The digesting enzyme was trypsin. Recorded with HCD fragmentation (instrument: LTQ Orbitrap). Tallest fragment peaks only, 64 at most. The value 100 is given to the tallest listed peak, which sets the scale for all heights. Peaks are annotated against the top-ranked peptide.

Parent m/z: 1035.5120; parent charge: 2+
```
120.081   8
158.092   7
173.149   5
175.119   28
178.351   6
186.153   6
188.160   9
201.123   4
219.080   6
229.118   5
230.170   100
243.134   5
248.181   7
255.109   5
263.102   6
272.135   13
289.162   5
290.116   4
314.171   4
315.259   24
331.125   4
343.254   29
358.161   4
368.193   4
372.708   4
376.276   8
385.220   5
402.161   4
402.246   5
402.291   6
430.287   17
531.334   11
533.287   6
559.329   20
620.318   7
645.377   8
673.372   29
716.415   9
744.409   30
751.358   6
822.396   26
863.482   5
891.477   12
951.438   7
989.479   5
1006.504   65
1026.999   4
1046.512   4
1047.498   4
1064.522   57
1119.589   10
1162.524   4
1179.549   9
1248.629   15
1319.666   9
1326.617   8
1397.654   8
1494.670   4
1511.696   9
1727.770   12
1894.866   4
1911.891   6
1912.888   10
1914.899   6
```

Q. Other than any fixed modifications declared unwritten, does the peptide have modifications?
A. The answer is yes: a TMT 6/10/11-plex tag on the N-terminus.

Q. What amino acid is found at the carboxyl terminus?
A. Arginine (R).

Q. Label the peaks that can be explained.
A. 120.08 is imm. F; 158.09 is y1-NH3; 175.12 is y1; 201.12 is int. DL-CO; 219.08 is int. MS; 229.12 is int. DL; 230.17 is whole tag; 243.13 is int. LE; 263.10 is int. FD; 272.14 is y2-NH3; 289.16 is y2; 290.12 is int. AMS; 314.17 is int. LEA; 315.26 is a1; 331.13 is int. SEN; 343.25 is b1; 358.16 is int. DLE; 385.22 is y3-NH3; 402.16 is int. SENA; 402.25 is y3; 402.29 is a2; 430.29 is b2; 531.33 is a3; 533.29 is y4; 559.33 is b3; 620.32 is y5; 645.38 is a4; 673.37 is b4; 716.42 is a5; 744.41 is b5; 751.36 is y6; 822.40 is y7; 863.48 is a6; 891.48 is b6; 951.44 is y8; 989.48 is b7-NH3; 1006.50 is b7; 1027.00 is precursor-NH3²⁺; 1046.51 is y9-H2O; 1047.50 is y9-NH3; 1064.52 is y9; 1119.59 is b8; 1162.52 is y10-NH3; 1179.55 is y10; 1248.63 is b9; 1319.67 is b10; 1326.62 is y11; 1397.65 is y12; 1494.67 is y13-NH3; 1511.70 is y13; 1727.77 is y15

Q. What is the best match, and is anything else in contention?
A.
- [+229.1629]-LSENAFDLEAMSMLNR - 0.99

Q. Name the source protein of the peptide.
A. Protein SON (SON, P18583, Homo sapiens), residues 2237 to 2252; number of other genes with the same peptide: 1.